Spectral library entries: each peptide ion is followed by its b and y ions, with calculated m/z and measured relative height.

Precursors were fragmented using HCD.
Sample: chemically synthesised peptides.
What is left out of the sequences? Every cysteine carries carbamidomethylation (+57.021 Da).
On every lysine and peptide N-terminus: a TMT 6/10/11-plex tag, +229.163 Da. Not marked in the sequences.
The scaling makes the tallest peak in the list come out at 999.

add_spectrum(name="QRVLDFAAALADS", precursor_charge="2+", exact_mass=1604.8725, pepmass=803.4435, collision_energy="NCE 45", peak_list=[
    (106.050,78,"y1"),
    (221.077,137,"y2"),
    (358.229,118,"b1"),
    (494.793,608,"b6^2"),
    (514.330,137,"b2"),
    (530.311,999,"b7^2"),
    (565.830,647,"b8^2"),
    (601.348,137,"b9^2"),
    (613.398,39,"b3"),
    (726.482,59,"b4"),
    (841.509,568,"b5"),
    (988.578,157,"b6"),
    (1059.615,157,"b7"),
    (1130.652,137,"b8"),
    (1201.689,59,"b9")
])

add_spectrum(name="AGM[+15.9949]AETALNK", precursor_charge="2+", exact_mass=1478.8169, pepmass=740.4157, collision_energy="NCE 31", peak_list=[
    (301.207,539,"b1"),
    (358.229,310,"b2"),
    (376.276,629,"y1"),
    (490.319,849,"y2"),
    (505.264,240,"b3"),
    (576.301,230,"b4"),
    (603.403,569,"y3"),
    (674.440,739,"y4"),
    (705.344,470,"b5"),
    (775.488,999,"y5"),
    (806.392,310,"b6"),
    (877.429,390,"b7"),
    (904.530,609,"y6"),
    (975.567,799,"y7"),
    (990.513,400,"b8"),
    (1104.556,380,"b9"),
    (1122.603,290,"y8"),
    (1179.624,490,"y9")
])

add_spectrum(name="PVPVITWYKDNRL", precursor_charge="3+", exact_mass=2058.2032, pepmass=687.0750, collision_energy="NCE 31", peak_list=[
    (402.246,829,"y3"),
    (426.291,300,"b2"),
    (517.273,40,"y4"),
    (519.301,30,"y6^2"),
    (612.340,30,"y7^2"),
    (622.413,100,"b4"),
    (662.864,40,"y8^2"),
    (735.497,60,"b5"),
    (771.976,70,"b9^2"),
    (817.467,400,"y11^2"),
    (829.490,999,"b10^2"),
    (836.544,60,"b6"),
    (867.001,30,"y12^2"),
    (886.511,40,"b11^2"),
    (1324.721,30,"y8")
])

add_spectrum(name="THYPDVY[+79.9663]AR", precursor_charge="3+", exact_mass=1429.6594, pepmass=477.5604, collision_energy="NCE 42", peak_list=[
    (175.119,360,"y1"),
    (234.642,100,"b2^2"),
    (246.156,100,"y2"),
    (316.174,20,"b3^2"),
    (331.218,859,"b1"),
    (400.671,70,"y6^2"),
    (422.214,40,"b5^2"),
    (468.277,999,"b2"),
    (489.186,200,"y3"),
    (588.254,589,"y4"),
    (631.340,70,"b3"),
    (703.281,549,"y5"),
    (800.334,360,"y6")
])

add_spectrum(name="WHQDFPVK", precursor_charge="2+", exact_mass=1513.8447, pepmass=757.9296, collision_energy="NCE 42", peak_list=[
    (376.276,999,"y1"),
    (398.701,110,"b4^2"),
    (416.250,779,"b1"),
    (475.344,120,"y2"),
    (550.309,10,"y7^2"),
    (553.308,270,"b2"),
    (572.397,729,"y3"),
    (681.367,100,"b3"),
    (719.465,330,"y4"),
    (796.394,440,"b4"),
    (834.492,90,"y5"),
    (943.462,70,"b5"),
    (962.551,50,"y6"),
    (1040.515,20,"b6"),
    (1099.610,40,"y7")
])

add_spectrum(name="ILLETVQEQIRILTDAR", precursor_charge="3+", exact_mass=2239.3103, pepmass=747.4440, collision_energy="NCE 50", peak_list=[
    (175.119,410,"y1"),
    (246.156,999,"y2"),
    (343.254,350,"b1"),
    (361.183,10,"y3"),
    (456.338,330,"b2"),
    (462.231,20,"y4"),
    (569.422,200,"b3"),
    (575.315,30,"y5"),
    (688.399,40,"y6"),
    (698.465,220,"b4"),
    (799.513,100,"b5"),
    (898.581,20,"b6"),
    (940.575,20,"b14^2"),
    (1155.682,10,"b8")
])